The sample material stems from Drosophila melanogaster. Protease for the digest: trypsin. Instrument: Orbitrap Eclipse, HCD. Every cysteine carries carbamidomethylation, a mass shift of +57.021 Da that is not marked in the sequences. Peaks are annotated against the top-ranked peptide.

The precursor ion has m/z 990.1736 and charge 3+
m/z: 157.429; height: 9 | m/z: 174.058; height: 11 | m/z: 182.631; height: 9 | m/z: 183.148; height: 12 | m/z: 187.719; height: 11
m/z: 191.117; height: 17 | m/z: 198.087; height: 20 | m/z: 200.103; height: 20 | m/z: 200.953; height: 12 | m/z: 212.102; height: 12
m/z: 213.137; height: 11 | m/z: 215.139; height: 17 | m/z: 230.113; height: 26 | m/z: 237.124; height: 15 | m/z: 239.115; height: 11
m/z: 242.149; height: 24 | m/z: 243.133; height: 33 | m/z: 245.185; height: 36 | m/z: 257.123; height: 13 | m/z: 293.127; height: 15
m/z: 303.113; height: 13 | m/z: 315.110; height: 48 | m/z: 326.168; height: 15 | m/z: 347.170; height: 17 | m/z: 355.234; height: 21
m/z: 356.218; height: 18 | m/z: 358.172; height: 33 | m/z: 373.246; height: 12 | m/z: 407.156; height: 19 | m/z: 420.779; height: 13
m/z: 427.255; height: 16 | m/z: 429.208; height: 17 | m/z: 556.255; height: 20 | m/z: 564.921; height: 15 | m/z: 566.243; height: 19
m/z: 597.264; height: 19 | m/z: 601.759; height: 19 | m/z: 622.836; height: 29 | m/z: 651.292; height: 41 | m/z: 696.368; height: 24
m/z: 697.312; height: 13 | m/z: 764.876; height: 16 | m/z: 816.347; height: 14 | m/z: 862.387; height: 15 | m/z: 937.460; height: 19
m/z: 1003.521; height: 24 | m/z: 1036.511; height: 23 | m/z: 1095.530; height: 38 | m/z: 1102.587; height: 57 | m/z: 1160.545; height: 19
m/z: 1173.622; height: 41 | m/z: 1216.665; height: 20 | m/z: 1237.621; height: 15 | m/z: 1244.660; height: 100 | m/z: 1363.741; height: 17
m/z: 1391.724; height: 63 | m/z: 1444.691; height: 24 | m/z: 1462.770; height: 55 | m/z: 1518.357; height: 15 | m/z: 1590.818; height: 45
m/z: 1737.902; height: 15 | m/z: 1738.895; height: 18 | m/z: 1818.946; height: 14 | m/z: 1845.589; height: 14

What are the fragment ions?
245.19 (y2 +LL), 373.25 (y3 +Q), 243.13 (b2 +LE), 356.22 (b3 +L), 427.26 (b4 +A), 1003.52 (b8), 1102.59 (b9 +V), 1173.62 (b10 +A), 1244.66 (b11 +A), 622.84 (b11++), 1391.72 (b12 +F), 696.37 (b12++), 1462.77 (b13 +A), 1590.82 (b14 +Q), 1737.90 (b15 +F), 355.23 (y3-H2O), 215.14 (a2), 1216.67 (a11), 1363.74 (a12), 200.10 (int. AQ), 212.10 (int. TQ-H2O), 230.11 (int. TQ), 242.15 (int. QL), 257.12 (int. QQ), 347.17 (int. FAQ), 358.17 (int. TQQ), 407.16 (int. FGSD), 429.21 (int. ATQQ), 1738.90 (b15 isotope)

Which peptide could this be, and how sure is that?
LELAQYREVAAFAQFGSDLDAATQQLL
Certainty: confident, 99%
Could also be: none in contention

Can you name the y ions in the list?
y2 and y3.

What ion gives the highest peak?
For m/z 1244.660, the assignment is b11: the first 11 residues (LELAQYREVAA), charge 1+.